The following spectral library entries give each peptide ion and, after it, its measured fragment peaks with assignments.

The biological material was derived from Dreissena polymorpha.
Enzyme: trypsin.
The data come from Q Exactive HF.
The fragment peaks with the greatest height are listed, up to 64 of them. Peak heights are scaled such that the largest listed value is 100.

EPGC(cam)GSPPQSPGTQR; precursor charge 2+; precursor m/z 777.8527
126.055	12	?
133.043	4	Imm-C(cam)
138.055	13	?
144.065	5	?
168.064	3	?
175.118	6	y1
181.098	4	?
186.076	9	?
190.065	4	int. GC(cam)-CO
204.085	5	?
209.092	10	b2-H2O
218.058	9	int. GC(cam)
226.117	4	int. PQ
283.140	16	?
323.171	5	int. PPQ
335.134	11	?
344.101	5	?
377.144	3	?
392.153	11	?
398.150	9	?
410.207	7	?
426.144	11	b4-H2O
435.726	10	y8^2+
484.253	43	y9^2+
552.187	9	?
558.301	39	y5
570.197	4	b6-H2O
588.224	3	?
645.329	23	y6
773.393	4	y7
870.444	32	y8
949.484	3	y9-H2O
950.471	5	y9-NH3
967.495	100	y9
1054.524	9	y10
1111.546	16	y11
1328.582	5	y13
Assignment confidence: 99%

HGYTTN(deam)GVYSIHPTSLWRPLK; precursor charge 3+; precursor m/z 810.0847
167.093	9	a2
175.118	5	?
185.165	14	?
195.088	29	b2
201.123	5	int. SI
213.159	9	?
215.140	4	?
226.119	9	?
229.119	3	?
235.118	11	int. HP
235.144	4	?
272.175	5	int. LW-CO
300.171	4	int. LW
304.936	6	?
307.143	10	?
340.141	11	b3-H2O
358.152	14	b3
441.184	4	b4-H2O
535.240	14	?
549.326	10	y9^2+
611.328	17	?
618.358	4	?
670.292	19	?
675.272	9	b6
732.296	4	b7
746.386	20	?
785.315	5	?
786.343	4	?
804.423	3	?
825.459	10	?
831.363	14	b8
839.402	4	?
856.350	16	?
857.371	10	?
878.001	4	?
899.540	4	y7
911.427	11	?
925.903	5	?
967.922	4	?
969.551	21	?
971.387	13	?
994.421	5	b9
1000.588	14	y8
1009.512	4	?
1063.446	14	b10-H2O
1072.441	12	?
1073.442	13	?
1080.616	5	y9-NH3
1081.463	10	b10
1097.647	100	y9
1099.639	18	?
1101.996	4	?
1118.580	4	?
1127.581	4	?
1146.108	4	y20^2+
1147.600	3	?
1159.517	4	?
1166.543	4	a11
1176.532	15	b11-H2O
1185.531	8	?
1186.524	10	?
1194.545	24	b11
1196.561	9	?
1234.716	18	y10
Assignment confidence: 95%

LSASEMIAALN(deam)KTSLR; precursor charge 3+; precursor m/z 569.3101
120.081	9	?
125.107	6	?
128.108	3	?
129.102	6	?
131.081	10	int. SA-CO
141.067	4	int. SA-H2O
155.118	8	?
159.077	14	int. SA
173.128	30	a2
175.119	13	y1
183.113	27	b2-H2O
185.130	4	int. IA
189.087	6	int. TS
199.071	6	int. SE-H2O
201.123	21	b2
217.082	24	int. SE
217.137	12	int. MI-CO
228.097	6	int. SAS-H2O
233.096	4	int. EM-CO
245.131	6	int. MI
246.108	6	int. SAS
254.150	10	b3-H2O
256.166	4	int. IAA
261.091	8	int. EM
270.108	15	int. ASE-H2O
288.119	17	int. ASE
316.170	4	int. MIA
330.113	4	int. SEM-H2O
339.130	3	?
343.162	3	?
348.122	16	int. SEM
357.139	11	?
375.152	7	int. SASE
375.234	5	y3
385.136	3	?
387.207	3	int. MIAA
401.150	4	?
416.750	3	y7^2+
419.159	7	int. ASEM
430.193	6	?
452.269	6	y8^2+
476.283	13	y4
487.784	13	y9^2+
488.180	6	?
506.193	4	?
514.232	4	?
532.244	3	?
544.328	11	y10^2+
601.268	3	b6-H2O
604.377	38	y5
609.848	9	y11^2+
674.368	5	y12^2+
702.382	3	y6-NH3
717.882	6	y13^2+
719.404	28	y6
753.403	5	y14^2+
796.921	6	y15^2+
832.488	32	y7
886.503	3	y8-NH3
903.526	51	y8
957.543	5	y9-NH3
974.562	100	y9
1087.645	36	y10
1218.695	13	y11
Assignment confidence: 99%